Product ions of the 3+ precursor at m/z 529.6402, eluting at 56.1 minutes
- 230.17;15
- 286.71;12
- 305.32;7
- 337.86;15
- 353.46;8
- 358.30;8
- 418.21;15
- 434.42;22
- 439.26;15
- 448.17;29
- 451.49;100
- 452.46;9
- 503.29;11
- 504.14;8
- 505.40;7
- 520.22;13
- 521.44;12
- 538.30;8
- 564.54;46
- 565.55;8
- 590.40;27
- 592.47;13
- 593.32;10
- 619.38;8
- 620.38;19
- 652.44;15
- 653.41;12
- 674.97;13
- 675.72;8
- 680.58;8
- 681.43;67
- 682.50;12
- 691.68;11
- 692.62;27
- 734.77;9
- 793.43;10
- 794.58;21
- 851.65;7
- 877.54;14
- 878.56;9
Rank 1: (tmtpro)-ESC(cam)ITQLK(tmtpro)
Reliability: almost certain
Precursor error: -0.4 ppm; Cleavages seen: 6 of 7; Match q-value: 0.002; Protein match: Golgin subfamily A member 4 (GOLGA4, Q13439); Residues: 1338-1345; Observed mass: 1585.899 Da; Residues whose order the peaks leave open: S2-C3
Labelled peaks:
451.49 → y1
564.54 → y2
692.62 → y3
434.42 → b1
681.43 → b3
794.58 → b4
877.54 → b5-H2O
452.46 → y1 13C
565.55 → y2 13C
682.50 → b3 13C
878.56 → b5-H2O 13C

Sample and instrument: The sample comes from Homo sapiens. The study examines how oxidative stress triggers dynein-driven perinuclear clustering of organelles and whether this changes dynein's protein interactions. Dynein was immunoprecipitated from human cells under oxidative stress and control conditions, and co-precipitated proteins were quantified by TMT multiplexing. Protease for the digest: trypsin. Instrument used: Orbitrap Eclipse. Fragmentation used: HCD. Fragments were measured at unit resolution, so match them within 0.5 m/z.